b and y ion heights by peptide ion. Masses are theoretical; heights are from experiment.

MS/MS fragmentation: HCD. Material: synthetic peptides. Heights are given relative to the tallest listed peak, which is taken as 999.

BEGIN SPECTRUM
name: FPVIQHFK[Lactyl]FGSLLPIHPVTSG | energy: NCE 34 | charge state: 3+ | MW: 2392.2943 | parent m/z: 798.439
peak_mz | rel_int | annotation
:--- | :--- | :---
163.071 | 116 | y2+
245.128 | 310 | b2+
264.119 | 135 | y3+
344.197 | 143 | b3+
361.703 | 58 | b6++
404.222 | 31 | y8++
435.237 | 46 | b7++
457.281 | 46 | b4+
460.240 | 585 | y5+
535.295 | 344 | b8++
585.340 | 58 | b5+
597.299 | 311 | y6+
608.829 | 77 | b9++
637.340 | 26 | b10++
680.856 | 87 | b11++
710.383 | 22 | y7+
722.398 | 317 | b6+
737.398 | 27 | b12++
807.436 | 999 | y8+
842.466 | 29 | b14++
869.467 | 183 | b7+
904.988 | 38 | y16++
920.520 | 297 | y9+
1025.560 | 30 | y18++
1033.604 | 75 | y10+
1065.599 | 27 | b18++
1069.583 | 286 | b8+
1075.094 | 41 | y19++
1120.636 | 77 | y11+
1123.620 | 30 | y20++
1177.658 | 209 | y12+
1216.651 | 59 | b9+
1273.673 | 27 | b10+
1324.726 | 215 | y13+
1360.705 | 119 | b11+
1473.789 | 80 | b12+
1524.842 | 56 | y14+
1586.873 | 64 | b13+
1671.911 | 66 | y15+
END SPECTRUM

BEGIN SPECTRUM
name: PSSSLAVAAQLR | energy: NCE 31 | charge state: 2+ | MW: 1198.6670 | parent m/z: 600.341
peak_mz | rel_int | annotation
:--- | :--- | :---
175.119 | 999 | y1+
185.092 | 122 | b2+
272.124 | 47 | b3+
288.203 | 102 | y2+
359.156 | 66 | b4+
416.262 | 32 | y3+
472.240 | 27 | b5+
487.299 | 49 | y4+
508.298 | 11 | y10++
543.277 | 92 | b6+
558.336 | 140 | y5+
657.404 | 123 | y6+
713.383 | 17 | b8+
728.441 | 227 | y7+
841.525 | 47 | y8+
928.557 | 37 | y9+
1015.589 | 86 | y10+
1102.621 | 138 | y11+
END SPECTRUM

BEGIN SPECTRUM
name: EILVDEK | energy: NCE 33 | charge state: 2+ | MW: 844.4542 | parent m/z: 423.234
peak_mz | rel_int | annotation
:--- | :--- | :---
147.113 | 427 | y1+
243.134 | 124 | b2+
276.155 | 866 | y2+
302.171 | 33 | y5++
356.218 | 13 | b3+
391.182 | 999 | y3+
490.251 | 763 | y4+
603.335 | 728 | y5+
716.419 | 17 | y6+
END SPECTRUM

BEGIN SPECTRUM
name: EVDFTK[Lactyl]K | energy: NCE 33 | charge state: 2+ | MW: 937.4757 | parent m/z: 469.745
peak_mz | rel_int | annotation
:--- | :--- | :---
147.113 | 147 | y1+
229.118 | 14 | b2+
344.145 | 7 | b3+
347.229 | 999 | y2+
396.692 | 5 | b6++
491.214 | 4 | b4+
592.261 | 100 | b5+
710.372 | 3 | y5+
792.377 | 6 | b6+
END SPECTRUM

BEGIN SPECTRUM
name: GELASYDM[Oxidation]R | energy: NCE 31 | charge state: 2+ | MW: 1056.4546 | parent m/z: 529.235
peak_mz | rel_int | annotation
:--- | :--- | :---
175.119 | 258 | y1+
187.071 | 999 | b2+
300.155 | 404 | b3+
322.154 | 232 | y2+
371.193 | 51 | b4+
379.661 | 35 | y6++
437.181 | 88 | y3+
458.225 | 17 | b5+
600.245 | 140 | y4+
687.277 | 583 | y5+
758.314 | 550 | y6+
871.398 | 264 | y7+
END SPECTRUM

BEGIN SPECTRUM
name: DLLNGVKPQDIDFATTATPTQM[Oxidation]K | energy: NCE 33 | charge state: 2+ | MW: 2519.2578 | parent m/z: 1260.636
peak_mz | rel_int | annotation
:--- | :--- | :---
147.113 | 84 | y1+
229.118 | 340 | b2+
294.148 | 282 | y2+
342.202 | 168 | b3+
456.245 | 141 | b4+
513.267 | 524 | b5+
612.335 | 231 | b6+
620.307 | 999 | y5+
654.843 | 118 | b12++
721.355 | 160 | y6+
792.392 | 150 | y7+
954.972 | 112 | y17++
994.487 | 159 | y9+
1080.568 | 169 | b10+
1212.593 | 148 | y11+
1308.679 | 136 | b12+
1780.842 | 204 | y16+
1900.965 | 109 | b18+
END SPECTRUM

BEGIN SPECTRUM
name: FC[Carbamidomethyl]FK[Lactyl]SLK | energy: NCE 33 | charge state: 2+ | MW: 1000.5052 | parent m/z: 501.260
peak_mz | rel_int | annotation
:--- | :--- | :---
147.113 | 265 | y1+
260.197 | 93 | y2+
347.229 | 361 | y3+
347.710 | 17 | y5++
547.345 | 332 | y4+
694.413 | 999 | y5+
END SPECTRUM

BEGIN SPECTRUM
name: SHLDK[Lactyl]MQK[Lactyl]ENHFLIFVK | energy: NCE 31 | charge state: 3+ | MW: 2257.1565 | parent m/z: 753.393
peak_mz | rel_int | annotation
:--- | :--- | :---
147.113 | 553 | y1+
197.128 | 66 | y3++
225.098 | 999 | b2+
246.181 | 256 | y2+
327.166 | 4 | b5++
338.182 | 191 | b3+
393.250 | 287 | y3+
452.276 | 36 | y7++
453.209 | 53 | b4+
506.334 | 57 | y4+
509.298 | 19 | y8++
556.774 | 48 | b8++
573.819 | 14 | y9++
619.418 | 63 | y5+
653.325 | 172 | b5+
673.877 | 14 | y10++
737.906 | 18 | y11++
746.846 | 8 | b11++
766.486 | 122 | y6+
784.366 | 29 | b6+
803.427 | 93 | y12++
820.380 | 189 | b12++
876.922 | 287 | b13++
903.545 | 151 | y7+
912.424 | 37 | b7+
933.464 | 137 | b14++
960.998 | 25 | y14++
1006.999 | 60 | b15++
1017.540 | 269 | y15++
1017.588 | 22 | y8+
1056.533 | 10 | b16++
1112.541 | 114 | b8+
1146.631 | 56 | y9+
1241.583 | 16 | b9+
1346.747 | 55 | y10+
1355.626 | 15 | b10+
1605.846 | 11 | y12+
END SPECTRUM

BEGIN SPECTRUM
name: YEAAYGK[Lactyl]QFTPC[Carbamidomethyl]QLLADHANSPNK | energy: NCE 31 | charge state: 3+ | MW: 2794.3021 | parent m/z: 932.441
peak_mz | rel_int | annotation
:--- | :--- | :---
147.113 | 495 | y1+
261.156 | 813 | y2+
293.113 | 999 | b2+
364.150 | 824 | b3+
384.193 | 135 | y7++
428.198 | 99 | b7++
435.187 | 361 | b4+
445.241 | 322 | y4+
492.227 | 294 | b8++
559.283 | 123 | y5+
590.309 | 229 | y11++
630.321 | 410 | y6+
654.339 | 65 | y12++
767.379 | 536 | y7+
782.880 | 63 | y14++
855.388 | 100 | b7+
882.406 | 235 | y8+
906.939 | 29 | y16++
953.444 | 409 | y9+
1066.528 | 409 | y10+
1099.537 | 57 | y19++
1179.612 | 18 | y11+
1181.068 | 17 | y20++
1231.563 | 129 | b10+
1268.084 | 113 | b22++
1307.670 | 29 | y12+
1467.701 | 28 | y13+
1564.754 | 18 | y14+
1812.870 | 11 | y16+
END SPECTRUM

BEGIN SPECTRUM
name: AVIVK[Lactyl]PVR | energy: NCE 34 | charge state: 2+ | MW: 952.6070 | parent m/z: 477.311
peak_mz | rel_int | annotation
:--- | :--- | :---
171.113 | 389 | b2+
175.119 | 315 | y1+
274.187 | 15 | y2+
284.197 | 164 | b3+
286.182 | 67 | y4++
335.716 | 89 | y5++
371.240 | 535 | y3+
383.265 | 25 | b4+
392.258 | 24 | y6++
571.356 | 788 | y4+
670.425 | 952 | y5+
783.509 | 999 | y6+
882.577 | 20 | y7+
END SPECTRUM